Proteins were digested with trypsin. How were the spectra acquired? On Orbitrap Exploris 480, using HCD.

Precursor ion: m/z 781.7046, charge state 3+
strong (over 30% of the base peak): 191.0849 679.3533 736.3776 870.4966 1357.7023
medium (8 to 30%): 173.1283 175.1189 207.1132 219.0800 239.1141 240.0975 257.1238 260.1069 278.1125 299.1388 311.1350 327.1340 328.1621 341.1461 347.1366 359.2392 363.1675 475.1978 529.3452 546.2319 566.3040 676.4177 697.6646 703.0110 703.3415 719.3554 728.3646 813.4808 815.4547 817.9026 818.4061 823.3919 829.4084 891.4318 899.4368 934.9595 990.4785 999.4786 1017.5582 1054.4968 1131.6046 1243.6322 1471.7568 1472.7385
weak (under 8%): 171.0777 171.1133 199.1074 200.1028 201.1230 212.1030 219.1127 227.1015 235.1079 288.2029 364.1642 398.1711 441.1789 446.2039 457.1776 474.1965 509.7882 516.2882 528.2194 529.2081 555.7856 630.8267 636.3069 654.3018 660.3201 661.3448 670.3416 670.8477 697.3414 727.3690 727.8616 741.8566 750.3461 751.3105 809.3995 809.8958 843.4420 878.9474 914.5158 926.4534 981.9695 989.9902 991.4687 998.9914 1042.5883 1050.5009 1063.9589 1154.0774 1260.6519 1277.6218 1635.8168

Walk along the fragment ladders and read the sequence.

Precursor at m/z 781.7046 and 3+, hence neutral mass 2342.092 Da.

Starting from water plus a proton (19.018), the y series reads from the C-terminus:
y1 175.1189: +156.1011 = R
y2 288.2029: +113.0840 = L/I
y3 359.2392: +71.0363 = A
y5 529.3452: +170.1060 = a mass that would fit A + V, or G + L/I
y6 676.4177: +147.0725 = F
y7 813.4808: +137.0631 = H
y8 870.4966: +57.0158 = G
y9 1017.5582: +147.0616 = F
y10 1131.6046: +114.0464 = N
y11 1260.6519: +129.0473 = E
y12 1357.7023: +97.0504 = P
y13 1471.7568: +114.0545 = N
The last y ion falls 871.34 short of MH+, which corresponds to an unassigned stretch

b-ion series, N-terminus onward, starting at 1.007 (a proton):
b2 219.0800: +218.0727 = a mass that would fit A + M(+15.99), or M + S
b3 347.1366: +128.0566 = Q
b4 475.1978: +128.0612 = Q
b5 546.2319: +71.0341 = A

Joining the ladders at b 546.2319 and y 1471.7568: 326.12 = possibly Y + Y

From these steps alone: [gap 218.0727]QQA[gap 326.12]NPENFGHF[gap 170.1060]ALR. L stands for leucine or isoleucine, which have the same mass.

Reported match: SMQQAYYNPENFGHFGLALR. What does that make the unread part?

The gap of 218.0727 is SM, calculated 218.073.
The gap of 326.12 is YY, calculated 326.127.
The gap of 170.1060 is GL, calculated 170.106.
Total: 2342.090 Da calculated, 2342.092 Da from the precursor.

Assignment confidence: 99%
Matched peaks:
ion	m/z
y12(2+)	679.3533
y12	1357.7023
a2	191.0849
y8	870.4966
y13(2+)	736.3776
y14(2+) iso1	818.4061
y10	1131.6046
y15(2+)	899.4368
y5	529.3452
b2	219.0800
y1	175.1189
b3	347.1366
internal QQ	257.1238
y6	676.4177
y9	1017.5582
y7	813.4808
y16(2+)	934.9595
y14(2+)	817.9026
internal YN	278.1125
y13	1471.7568
b5	546.2319
internal YY-CO	299.1388
y10(2+)	566.3040
y17-NH3(2+)	990.4785
y3	359.2392
b4	475.1978
y11-NH3	1243.6322
internal NPE	341.1461
internal QAY	363.1675
internal YY	327.1340
internal AY-CO	207.1132
internal MQ	260.1069
y18-NH3(2+)	1054.4968
y13-NH3(2+) iso1	728.3646
internal QQA	328.1621
y11	1260.6519
internal AY	235.1079
y14-NH3(2+) iso1	809.8958
internal AYY	398.1711
y2	288.2029
y13-NH3(2+)	727.8616
internal NP	212.1030
internal GL	171.1133
internal PE	227.1015
internal YYN	441.1789
internal PE-CO	199.1074
y12-NH3(2+)	670.8477
b5-NH3	529.2081
y16-NH3(2+)	926.4534
y12-H2O(2+)	670.3416
y17(2+)	998.9914
b5-H2O	528.2194
y11(2+)	630.8267
y13-H2O(2+)	727.3690
internal QA	200.1028
y14-NH3(2+)	809.3995
b4-H2O	457.1776
y17-H2O(2+)	989.9902